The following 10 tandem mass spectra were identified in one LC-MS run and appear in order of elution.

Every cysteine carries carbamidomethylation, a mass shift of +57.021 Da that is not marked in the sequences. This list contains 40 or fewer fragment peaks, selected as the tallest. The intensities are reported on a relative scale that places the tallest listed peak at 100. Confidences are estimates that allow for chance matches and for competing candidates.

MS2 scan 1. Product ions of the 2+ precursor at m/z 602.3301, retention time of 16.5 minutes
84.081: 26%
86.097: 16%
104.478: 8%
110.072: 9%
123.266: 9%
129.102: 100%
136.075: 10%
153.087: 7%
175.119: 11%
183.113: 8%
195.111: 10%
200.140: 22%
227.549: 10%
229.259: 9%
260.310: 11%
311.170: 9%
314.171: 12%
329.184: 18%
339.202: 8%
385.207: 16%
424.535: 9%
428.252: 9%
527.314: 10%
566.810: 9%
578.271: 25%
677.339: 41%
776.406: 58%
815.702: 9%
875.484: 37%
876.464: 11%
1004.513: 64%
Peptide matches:
  AKEVVVVSGCR | 99%
Assignments: [(1004.513, "y9+"), (776.406, "y7+"), (677.339, "y6+"), (875.484, "y8+"), (84.081, "imm K-NH3"), (578.271, "y5+"), (200.140, "b2+"), (329.184, "b3+"), (175.119, "y1+"), (527.314, "b5+"), (311.170, "b3-H2O+"), (428.252, "b4+"), (566.810, "y10++"), (183.113, "b2-NH3+")]

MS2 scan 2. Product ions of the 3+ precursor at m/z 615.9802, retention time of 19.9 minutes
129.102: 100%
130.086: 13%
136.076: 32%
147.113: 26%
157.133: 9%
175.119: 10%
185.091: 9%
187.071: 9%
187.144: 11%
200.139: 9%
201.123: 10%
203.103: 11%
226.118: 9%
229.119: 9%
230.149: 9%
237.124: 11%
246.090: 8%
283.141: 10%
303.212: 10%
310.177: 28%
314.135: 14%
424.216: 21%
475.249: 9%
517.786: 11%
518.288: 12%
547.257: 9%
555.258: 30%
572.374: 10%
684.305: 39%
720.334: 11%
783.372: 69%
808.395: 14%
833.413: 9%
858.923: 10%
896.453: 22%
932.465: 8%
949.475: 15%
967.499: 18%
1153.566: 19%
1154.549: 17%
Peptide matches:
  KTYGNKGEAIVEMNYK as its M+1 isotope | 99%
Assignments: [(129.102, "y1-H2O+"), (783.372, "y6+"), (684.305, "y5+"), (136.076, "imm Y"), (555.258, "y4+"), (310.177, "y2+"), (147.113, "y1+"), (896.453, "y7+"), (424.216, "y3+"), (1153.566, "y10+"), (967.499, "y8+"), (949.475, "b9+"), (808.395, "y14++"), (130.086, "y1-NH3+"), (858.923, "y15++"), (201.123, "int. VE-CO"), (229.119, "int. VE"), (187.071, "int. GE"), (547.257, "b5-NH3+"), (475.249, "b9++"), (230.149, "b2+"), (246.090, "int. MN"), (932.465, "b9-NH3+")]

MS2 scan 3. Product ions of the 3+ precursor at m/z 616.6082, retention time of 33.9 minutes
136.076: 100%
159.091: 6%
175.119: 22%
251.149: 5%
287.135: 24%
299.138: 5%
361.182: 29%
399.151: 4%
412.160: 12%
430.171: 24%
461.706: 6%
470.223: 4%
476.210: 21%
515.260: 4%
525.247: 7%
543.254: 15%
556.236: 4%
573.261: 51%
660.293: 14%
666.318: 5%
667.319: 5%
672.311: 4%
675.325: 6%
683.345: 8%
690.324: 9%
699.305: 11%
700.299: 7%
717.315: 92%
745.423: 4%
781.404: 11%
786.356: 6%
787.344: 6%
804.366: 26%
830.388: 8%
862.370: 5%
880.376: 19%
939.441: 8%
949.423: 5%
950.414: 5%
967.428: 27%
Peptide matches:
  EYHLFNYYGSPDADR as its M+1 isotope | 99%
Assignments: [(136.076, "imm Y"), (717.315, "y7+"), (573.261, "y5+"), (361.182, "y3+"), (967.428, "b7+"), (804.366, "b6+"), (287.135, "y5++"), (430.171, "b3+"), (175.119, "y1+"), (476.210, "y4+"), (880.376, "y8+"), (543.254, "b4+"), (660.293, "y6+"), (412.160, "b3-H2O+"), (699.305, "y7-H2O+"), (690.324, "b5+"), (939.441, "a7+"), (525.247, "b4-H2O+"), (786.356, "b6-H2O+"), (787.344, "b6-NH3+"), (949.423, "b7-H2O+"), (251.149, "int. HL"), (862.370, "y8-H2O+"), (556.236, "y5-NH3+"), (399.151, "int. PDAD"), (672.311, "b5-H2O+"), (515.260, "a4+")]

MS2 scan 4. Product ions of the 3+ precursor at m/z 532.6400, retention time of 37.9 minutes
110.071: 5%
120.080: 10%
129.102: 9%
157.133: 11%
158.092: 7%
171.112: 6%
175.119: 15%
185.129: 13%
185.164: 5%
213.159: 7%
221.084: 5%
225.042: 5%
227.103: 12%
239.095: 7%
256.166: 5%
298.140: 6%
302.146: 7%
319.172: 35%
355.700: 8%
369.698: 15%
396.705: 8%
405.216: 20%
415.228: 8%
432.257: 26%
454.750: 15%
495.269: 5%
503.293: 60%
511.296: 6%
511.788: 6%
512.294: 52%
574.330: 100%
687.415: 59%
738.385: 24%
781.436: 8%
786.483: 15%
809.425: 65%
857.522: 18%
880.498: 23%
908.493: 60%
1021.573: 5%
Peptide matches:
  IRQNPEAVLAALGSR as its M+1 isotope | 99%
Assignments: [(574.330, "y6+"), (809.425, "b7+"), (503.293, "y5+"), (908.493, "b8+"), (687.415, "y7+"), (512.294, "b4+"), (319.172, "y3+"), (432.257, "y4+"), (738.385, "b6+"), (880.498, "a8+"), (405.216, "b7++"), (857.522, "y9+"), (786.483, "y8+"), (454.750, "b8++"), (175.119, "y1+"), (369.698, "b6++"), (185.129, "int. LA"), (227.103, "int. PE"), (157.133, "int. LA-CO"), (396.705, "b7-NH3++"), (781.436, "a7+"), (415.228, "y4-NH3+"), (158.092, "y1-NH3+"), (302.146, "y3-NH3+"), (213.159, "int. VL"), (171.112, "int. AV"), (511.296, "b9++"), (298.140, "int. PEA"), (185.164, "int. VL-CO"), (1021.573, "b9+"), (256.166, "int. LAA"), (495.269, "b4-NH3+")]

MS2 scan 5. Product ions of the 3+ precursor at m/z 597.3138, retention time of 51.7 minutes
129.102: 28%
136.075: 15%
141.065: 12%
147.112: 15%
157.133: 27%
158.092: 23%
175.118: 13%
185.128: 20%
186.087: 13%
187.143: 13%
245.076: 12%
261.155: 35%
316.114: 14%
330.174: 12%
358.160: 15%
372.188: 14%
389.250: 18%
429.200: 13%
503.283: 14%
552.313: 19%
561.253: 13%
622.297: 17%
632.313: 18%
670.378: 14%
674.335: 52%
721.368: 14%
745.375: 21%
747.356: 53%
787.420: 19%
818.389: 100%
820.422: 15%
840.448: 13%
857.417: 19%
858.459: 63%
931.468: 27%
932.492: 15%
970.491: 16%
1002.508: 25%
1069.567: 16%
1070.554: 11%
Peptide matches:
  STKDELLAIADELENK as its M+1 isotope | 99%
Assignments: [(818.389, "y7+"), (858.459, "b8+"), (747.356, "y6+"), (674.335, "b6+"), (261.155, "y2+"), (129.102, "y1-H2O+"), (157.133, "int. LA-CO"), (931.468, "y8+"), (1002.508, "y9+"), (185.128, "int. LA"), (787.420, "b7+"), (147.112, "y1+"), (358.160, "int. DEL"), (372.188, "y3-H2O+"), (316.114, "int. ADE"), (503.283, "y4+"), (561.253, "b5+"), (840.448, "b8-H2O+"), (429.200, "int. IADE"), (245.076, "int. DE")]

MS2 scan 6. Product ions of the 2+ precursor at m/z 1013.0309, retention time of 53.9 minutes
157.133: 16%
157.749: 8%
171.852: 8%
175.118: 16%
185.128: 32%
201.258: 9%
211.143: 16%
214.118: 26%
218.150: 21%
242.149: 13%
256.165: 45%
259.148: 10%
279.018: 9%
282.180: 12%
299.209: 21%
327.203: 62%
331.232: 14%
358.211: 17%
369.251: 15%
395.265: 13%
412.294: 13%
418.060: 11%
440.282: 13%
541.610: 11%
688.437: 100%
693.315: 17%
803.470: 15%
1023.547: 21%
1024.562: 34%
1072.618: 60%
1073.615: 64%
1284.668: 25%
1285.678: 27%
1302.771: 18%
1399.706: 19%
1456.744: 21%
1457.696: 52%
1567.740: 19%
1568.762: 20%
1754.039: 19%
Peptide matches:
  IAAALQGDGGFGYDPLFIAK as its M+1 isotope | 99%
Assignments: [(688.437, "y6+"), (327.203, "b4+"), (256.165, "b3+"), (185.128, "b2+"), (1285.678, "y12+ 13C"), (214.118, "int. AAA"), (1284.668, "y12+"), (218.150, "y2+"), (299.209, "a4+"), (1023.547, "y9+"), (1567.740, "y15-NH3+"), (358.211, "int. PLF"), (211.143, "int. PL"), (157.133, "a2+"), (803.470, "y7+"), (331.232, "y3+"), (242.149, "int. LQ"), (440.282, "b5+"), (412.294, "a5+")]

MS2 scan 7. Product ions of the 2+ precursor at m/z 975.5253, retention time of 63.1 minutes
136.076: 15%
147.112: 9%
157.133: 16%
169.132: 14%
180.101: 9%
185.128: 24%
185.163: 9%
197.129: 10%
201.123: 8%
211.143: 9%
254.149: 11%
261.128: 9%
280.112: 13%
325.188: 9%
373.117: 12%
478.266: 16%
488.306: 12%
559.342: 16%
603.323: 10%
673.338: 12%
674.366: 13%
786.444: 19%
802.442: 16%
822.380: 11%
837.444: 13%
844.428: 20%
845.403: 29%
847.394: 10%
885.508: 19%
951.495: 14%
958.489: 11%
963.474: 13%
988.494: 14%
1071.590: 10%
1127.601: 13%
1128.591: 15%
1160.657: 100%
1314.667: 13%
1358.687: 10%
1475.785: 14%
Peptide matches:
  AIMSADTVPILYDALVEK as its M+1 isotope | 90%
Assignments: [(1160.657, "y10+"), (185.128, "b2+"), (559.342, "y5+"), (157.133, "a2+"), (136.076, "imm Y"), (1475.785, "y13+"), (674.366, "y6+"), (837.444, "y7+"), (488.306, "y4+"), (147.112, "y1+")]

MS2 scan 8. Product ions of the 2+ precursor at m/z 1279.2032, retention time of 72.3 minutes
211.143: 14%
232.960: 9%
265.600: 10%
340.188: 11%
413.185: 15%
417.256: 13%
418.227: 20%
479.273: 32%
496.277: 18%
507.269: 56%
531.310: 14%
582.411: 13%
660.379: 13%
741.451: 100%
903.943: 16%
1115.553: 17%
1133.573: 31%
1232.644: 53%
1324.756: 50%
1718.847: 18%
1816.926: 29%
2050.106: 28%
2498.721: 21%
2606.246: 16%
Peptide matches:
  VQAAHPEWTIVPEIMIPLIGDVK as its M+1 isotope | 90%
Assignments: [(741.451, "y7+"), (507.269, "b5+"), (1232.644, "b11+"), (1324.756, "y12+"), (479.273, "a5+"), (1133.573, "b10+"), (2050.106, "y18+"), (418.227, "y4+"), (496.277, "int. PLIGD"), (1115.553, "b10-H2O+"), (413.185, "int. PEW"), (531.310, "y5+"), (211.143, "int. IP"), (340.188, "int. PEI")]

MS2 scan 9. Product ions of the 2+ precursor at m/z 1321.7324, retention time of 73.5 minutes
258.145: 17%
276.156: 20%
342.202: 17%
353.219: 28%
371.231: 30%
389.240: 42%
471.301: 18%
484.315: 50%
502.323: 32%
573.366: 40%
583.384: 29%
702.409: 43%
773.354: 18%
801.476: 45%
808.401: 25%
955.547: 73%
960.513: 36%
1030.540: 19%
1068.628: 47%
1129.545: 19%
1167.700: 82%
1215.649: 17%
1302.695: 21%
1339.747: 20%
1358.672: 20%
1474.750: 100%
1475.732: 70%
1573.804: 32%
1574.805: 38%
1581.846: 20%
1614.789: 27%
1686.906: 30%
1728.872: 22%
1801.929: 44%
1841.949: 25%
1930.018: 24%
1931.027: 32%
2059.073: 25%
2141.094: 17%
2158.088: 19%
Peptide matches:
  IVTGLVEKDLVGDCDLIVEAILEK as its M+1 isotope | 99%
Assignments: [(1474.750, "y13+"), (1167.700, "b11+"), (955.547, "b9+"), (484.315, "b5+"), (1068.628, "b10+"), (801.476, "y7+"), (1801.929, "y16+"), (702.409, "y6+"), (389.240, "y3+"), (573.366, "y5+"), (1574.805, "y14+ 13C"), (1931.027, "y17+ 13C"), (502.323, "y4+"), (1573.804, "y14+"), (1686.906, "y15+"), (371.231, "b4+"), (583.384, "b6+"), (353.219, "b4-H2O+"), (1614.789, "b15+"), (2059.073, "y18+"), (1930.018, "y17+"), (1302.695, "y11+"), (1339.747, "b13+"), (276.156, "y2+"), (258.145, "y2-H2O+"), (342.202, "int. LVE"), (2141.094, "y19-NH3+")]

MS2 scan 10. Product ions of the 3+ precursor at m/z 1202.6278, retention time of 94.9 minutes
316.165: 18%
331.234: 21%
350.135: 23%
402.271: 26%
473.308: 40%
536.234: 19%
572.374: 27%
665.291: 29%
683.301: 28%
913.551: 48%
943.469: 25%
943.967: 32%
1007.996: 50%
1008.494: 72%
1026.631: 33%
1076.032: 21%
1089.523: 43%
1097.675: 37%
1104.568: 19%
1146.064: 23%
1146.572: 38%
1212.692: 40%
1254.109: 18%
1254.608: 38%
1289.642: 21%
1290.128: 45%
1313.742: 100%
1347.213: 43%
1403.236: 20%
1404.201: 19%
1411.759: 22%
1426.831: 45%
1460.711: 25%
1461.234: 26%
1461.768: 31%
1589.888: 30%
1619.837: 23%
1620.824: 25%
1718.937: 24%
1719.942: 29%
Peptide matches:
  VSFSDFVEPVKAALEHEEYITDAINNIVAAAIK as its M+2 isotope | 99%
Assignments: [(1313.742, "y13+"), (1008.494, "b18++ 13C"), (1007.996, "b18++"), (913.551, "y9+"), (1426.831, "y14+"), (1089.523, "b19++"), (1347.213, "y25++"), (1212.692, "y12+"), (473.308, "y5+"), (1146.572, "b20++ 13C"), (1254.608, "b22++ 13C"), (1097.675, "y11+"), (1026.631, "y10+"), (943.967, "b17++ 13C"), (1589.888, "y15+"), (665.291, "b6-H2O+"), (1719.942, "y16+ 13C"), (683.301, "b6+"), (572.374, "y6+"), (402.271, "y4+"), (943.469, "b17++"), (1718.937, "y16+"), (1146.064, "b20++"), (350.135, "int. FSD"), (1619.837, "b15+"), (1411.759, "y26++"), (1289.642, "b23++"), (331.234, "y3+"), (1403.236, "y26-NH3++"), (536.234, "b5+"), (316.165, "b3-H2O+"), (1254.109, "b22++")]

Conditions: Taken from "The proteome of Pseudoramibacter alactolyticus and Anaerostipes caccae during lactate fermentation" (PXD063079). Species listed for the study: Anaerostipes caccae and Pseudoramibacter alactolyticus. Sample details: material: cells; time: mid-exponential phase. Proteolytic enzyme: trypsin. Spectra were recorded on Q Exactive using HCD fragmentation.